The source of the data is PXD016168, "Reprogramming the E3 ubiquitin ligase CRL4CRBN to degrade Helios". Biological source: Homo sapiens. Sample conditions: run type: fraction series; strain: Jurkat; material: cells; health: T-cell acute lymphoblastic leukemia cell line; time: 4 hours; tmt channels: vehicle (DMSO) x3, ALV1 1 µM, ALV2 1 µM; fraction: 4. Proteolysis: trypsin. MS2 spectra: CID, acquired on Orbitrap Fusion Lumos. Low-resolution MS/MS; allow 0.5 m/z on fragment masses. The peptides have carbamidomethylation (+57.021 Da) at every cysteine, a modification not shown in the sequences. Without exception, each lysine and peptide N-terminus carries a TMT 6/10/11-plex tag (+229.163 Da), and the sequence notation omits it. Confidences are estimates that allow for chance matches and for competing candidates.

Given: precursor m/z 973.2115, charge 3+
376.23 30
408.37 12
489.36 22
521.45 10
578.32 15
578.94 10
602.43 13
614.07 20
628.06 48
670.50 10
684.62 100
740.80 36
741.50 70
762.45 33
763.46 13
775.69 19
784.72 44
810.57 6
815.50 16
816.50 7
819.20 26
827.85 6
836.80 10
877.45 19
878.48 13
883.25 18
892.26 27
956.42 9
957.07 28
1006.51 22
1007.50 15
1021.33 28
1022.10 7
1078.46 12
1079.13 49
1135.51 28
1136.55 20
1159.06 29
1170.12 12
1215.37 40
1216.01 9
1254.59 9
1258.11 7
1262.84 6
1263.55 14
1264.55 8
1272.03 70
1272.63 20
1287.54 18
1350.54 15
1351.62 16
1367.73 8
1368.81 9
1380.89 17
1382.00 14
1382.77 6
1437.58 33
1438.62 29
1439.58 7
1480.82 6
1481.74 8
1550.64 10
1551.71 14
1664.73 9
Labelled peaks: [(376.23, "y1 +K"), (489.36, "y2 +I"), (602.43, "y3 +L"), (762.45, "y4 +C"), (877.45, "y5 +D"), (1006.51, "y6 +E"), (1135.51, "y7 +E"), (1263.55, "y8 +Q"), (1350.54, "y9 +S"), (1437.58, "y10 +S"), (1550.64, "y11 +L"), (1287.54, "y18++"), (815.50, "b3 +DLK"), (408.37, "b3++"), (521.45, "b5++ +PE"), (578.32, "b6++ +N"), (1254.59, "b7 +V"), (628.06, "b7++"), (1367.73, "b8 +L"), (684.62, "b8++"), (1480.82, "b9 +L"), (740.80, "b9++"), (784.72, "b10++ +S"), (827.85, "b11++ +S"), (892.26, "b12++ +Q"), (956.42, "b13++ +E"), (1021.33, "b14++ +E"), (1078.46, "b15++ +D"), (1159.06, "b16++ +C"), (1215.37, "b17++ +L"), (1272.03, "b18++ +I"), (819.20, "b11-H2O++"), (1262.84, "b18-H2O++"), (775.69, "b10-H2O++ or y11++"), (763.46, "y4 isotope"), (816.50, "b3 isotope"), (878.48, "y5 isotope"), (1007.50, "y6 isotope"), (1136.55, "y7 isotope"), (1264.55, "y8 isotope"), (1351.62, "y9 isotope"), (1438.62, "y10 isotope")]
Suggested sequence: DLKPENVLLSSQEEDCLIK (confidence 99%)
Chemical formula: C119[13C]12H220N27[15N]3O41S
Theoretical neutral mass: 2916.6087 Da
Bond coverage: 16 of 18
Protein: Serine/threonine-protein kinase Chk2 (CHEK2, O96017)
Protein positions: 347-365
Observed mass: 2916.613 Da
Order not fixed by the main ion series: L2-K3, P4-E5